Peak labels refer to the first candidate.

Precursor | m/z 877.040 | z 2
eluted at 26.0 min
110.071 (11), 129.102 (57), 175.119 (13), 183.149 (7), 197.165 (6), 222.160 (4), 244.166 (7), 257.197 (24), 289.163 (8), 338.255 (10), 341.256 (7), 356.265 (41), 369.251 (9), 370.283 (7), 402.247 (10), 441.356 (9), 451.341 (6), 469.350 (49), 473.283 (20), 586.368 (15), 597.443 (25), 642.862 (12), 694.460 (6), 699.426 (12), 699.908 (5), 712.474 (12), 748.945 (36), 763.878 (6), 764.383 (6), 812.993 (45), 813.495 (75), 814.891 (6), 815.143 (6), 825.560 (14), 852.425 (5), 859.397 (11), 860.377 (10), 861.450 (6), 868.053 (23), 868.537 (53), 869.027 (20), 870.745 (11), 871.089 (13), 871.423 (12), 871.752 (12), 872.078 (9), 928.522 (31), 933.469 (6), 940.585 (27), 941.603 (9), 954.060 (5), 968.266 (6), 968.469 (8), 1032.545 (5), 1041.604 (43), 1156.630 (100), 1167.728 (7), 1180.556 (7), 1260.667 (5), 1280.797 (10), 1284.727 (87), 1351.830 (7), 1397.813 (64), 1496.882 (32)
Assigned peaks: {"y1": 175.119, "b2": 257.197, "y2": 289.163, "b3-18": 338.255, "KVI internal": 341.256, "b3": 356.265, "y3": 402.247, "a4": 441.356, "b4-18": 451.341, "b4": 469.350, "y4": 473.283, "y5": 586.368, "b5": 597.443, "y11(2+)": 642.862, "b6-18": 694.460, "b6": 712.474, "y13(2+)": 748.945, "y14(2+)": 812.993, "y7": 813.495, "b7": 825.560, "y8": 928.522, "b8": 940.585, "y9": 1041.604, "y10": 1156.630, "b11": 1280.797, "y11": 1284.727, "b12": 1351.830, "y12": 1397.813, "y13": 1496.882}
Best hit: KKVIKDLDNLLALNR (0.99)
Modified residues: none
Matched intensity: 68%
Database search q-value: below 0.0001
Protein match: Uncharacterized protein (Amuc_1910, B2UNK8)
Residues: 30-44

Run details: The specimen is from Akkermansia muciniphila ATCC BAA-835. Sample conditions: strain: MucT (ATCC BAA-835); material: cells; medium: basal medium; treatment: vehicle control; time: 21 h. For digestion, trypsin was used. The measurements used Orbitrap Exploris 480 as the mass spectrometer and HCD for fragmentation.